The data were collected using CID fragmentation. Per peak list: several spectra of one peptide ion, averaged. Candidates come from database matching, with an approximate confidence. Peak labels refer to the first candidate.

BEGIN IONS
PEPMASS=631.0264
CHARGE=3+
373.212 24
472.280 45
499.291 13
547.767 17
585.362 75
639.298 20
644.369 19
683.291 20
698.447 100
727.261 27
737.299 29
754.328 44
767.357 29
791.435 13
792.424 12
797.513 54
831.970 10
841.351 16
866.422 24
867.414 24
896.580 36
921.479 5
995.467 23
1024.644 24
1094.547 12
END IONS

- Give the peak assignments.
  y3 +PTR = 373.212; y4 +V = 472.280; y5 +L = 585.362; y6 +I = 698.447; y7 +V = 797.513; y8 +V = 896.580; y9 +Q = 1024.644; y15²⁺ = 831.970; b6 = 683.291; b7 +A = 754.328; b8 +I = 867.414; b9 +Q = 995.467; b10 +V = 1094.547; b7-NH3 = 737.299; internal PENNAI = 639.298

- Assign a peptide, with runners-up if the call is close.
  IDPENNAIQVVILVPTR, probability 99%

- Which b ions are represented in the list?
  b6, b7, b8, b9 and b10.

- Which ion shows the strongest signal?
  The peak at m/z 698.447 belongs to y6, i.e. the last 6 residues (ILVPTR), charge 1+.

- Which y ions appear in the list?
  y3, y4, y5, y6, y7, y8, y9 and y15.

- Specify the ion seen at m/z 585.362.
  The ion observed at m/z 585.362 is y5. It represents the last 5 residues (LVPTR), charge 1+.